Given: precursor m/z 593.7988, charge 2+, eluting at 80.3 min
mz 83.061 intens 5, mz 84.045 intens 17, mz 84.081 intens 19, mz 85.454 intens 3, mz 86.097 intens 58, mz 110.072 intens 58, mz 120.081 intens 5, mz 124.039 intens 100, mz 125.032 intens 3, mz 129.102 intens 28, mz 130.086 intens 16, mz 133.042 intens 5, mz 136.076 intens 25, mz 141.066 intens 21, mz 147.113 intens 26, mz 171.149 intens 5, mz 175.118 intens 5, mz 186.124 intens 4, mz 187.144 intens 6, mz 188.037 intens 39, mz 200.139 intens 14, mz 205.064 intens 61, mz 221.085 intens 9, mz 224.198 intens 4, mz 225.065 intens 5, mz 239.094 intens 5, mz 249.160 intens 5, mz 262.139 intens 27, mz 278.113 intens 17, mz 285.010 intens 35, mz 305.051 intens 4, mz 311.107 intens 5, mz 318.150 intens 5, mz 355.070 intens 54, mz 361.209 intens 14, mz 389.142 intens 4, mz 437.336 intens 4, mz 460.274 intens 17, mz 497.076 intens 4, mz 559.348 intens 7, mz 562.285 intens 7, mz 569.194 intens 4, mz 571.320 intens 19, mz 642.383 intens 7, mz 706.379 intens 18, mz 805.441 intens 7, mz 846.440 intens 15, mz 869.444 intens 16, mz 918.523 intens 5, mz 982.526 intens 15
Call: GM(ox)IYM(ox)VVVDK
P(correct): 0.99
Alternatives: n/a
Share of listed intensity explained: 45%; Bonds covered: 8 of 9; Measured neutral mass: 1185.583 Da
Identified fragments: immonium K-NH3 84.081, immonium L/I 86.097, y1-H2O 129.102, y1-NH3 130.086, immonium Y 136.076, b2-CH4SO 141.066, y1 147.113, b2 205.064, y2 262.139, b3 318.150, y3 361.209, y4 460.274, y5 559.348, y6-CH4SO 642.383, y6 706.379, y7-CH4SO 805.441, y7 869.444, y8 982.526

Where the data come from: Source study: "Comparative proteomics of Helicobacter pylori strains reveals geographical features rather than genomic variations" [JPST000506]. Conditions of this sample: organism: Helicobacter pylori. Peptides were generated by digestion with trypsin.